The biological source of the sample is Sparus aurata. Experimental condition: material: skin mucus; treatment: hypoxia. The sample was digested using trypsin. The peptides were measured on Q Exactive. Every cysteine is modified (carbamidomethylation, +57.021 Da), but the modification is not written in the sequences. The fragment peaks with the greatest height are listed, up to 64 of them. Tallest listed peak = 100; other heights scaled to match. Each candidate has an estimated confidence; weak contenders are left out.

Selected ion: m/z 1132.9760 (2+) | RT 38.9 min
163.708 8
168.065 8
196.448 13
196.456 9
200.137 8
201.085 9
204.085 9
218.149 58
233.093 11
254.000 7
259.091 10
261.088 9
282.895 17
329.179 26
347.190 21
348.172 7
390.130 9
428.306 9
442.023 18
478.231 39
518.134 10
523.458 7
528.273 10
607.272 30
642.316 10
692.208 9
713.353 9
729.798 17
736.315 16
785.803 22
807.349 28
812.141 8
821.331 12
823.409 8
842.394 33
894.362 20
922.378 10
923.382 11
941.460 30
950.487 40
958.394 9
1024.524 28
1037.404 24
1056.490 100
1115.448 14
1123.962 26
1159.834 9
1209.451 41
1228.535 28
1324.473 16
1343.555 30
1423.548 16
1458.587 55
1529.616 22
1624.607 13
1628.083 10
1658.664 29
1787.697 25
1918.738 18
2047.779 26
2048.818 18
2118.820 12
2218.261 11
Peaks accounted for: {"218.149": "y2", "347.190": "y3", "478.231": "y4", "607.272": "y5", "736.315": "y6", "807.349": "y7", "922.378": "y8", "1037.404": "y9", "1209.451": "y11", "1324.473": "y12", "1423.548": "y13", "528.273": "b4", "642.316": "b5", "713.353": "b6", "842.394": "b7", "941.460": "b8", "1056.490": "b9", "1228.535": "b11", "1343.555": "b12", "1458.587": "b13", "729.798": "b13(2+)", "1529.616": "b14", "1658.664": "b15", "1787.697": "b16", "894.362": "b16(2+)", "1918.738": "b17", "2047.779": "b18", "2118.820": "b19", "200.137": "y2-H2O", "329.179": "y3-H2O", "821.331": "b15-NH3(2+)", "1123.962": "precursor-H2O(2+)", "201.085": "internal AE", "233.093": "internal EM-CO", "259.091": "internal EE", "261.088": "internal EM", "390.130": "internal EEM", "923.382": "y8 isotope"}
Call: LERENAEVDGDDDAEEMEAK
Certainty: 99%
Could also be: none found
Chemical formula: C89H141N25O42S
Theoretical neutral mass: 2263.9387 Da
Matched intensity: 74%
Backbone bonds with an ion: 15 of 19
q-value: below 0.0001
Taxon: Sparus aurata
Observed mass: 2263.937 Da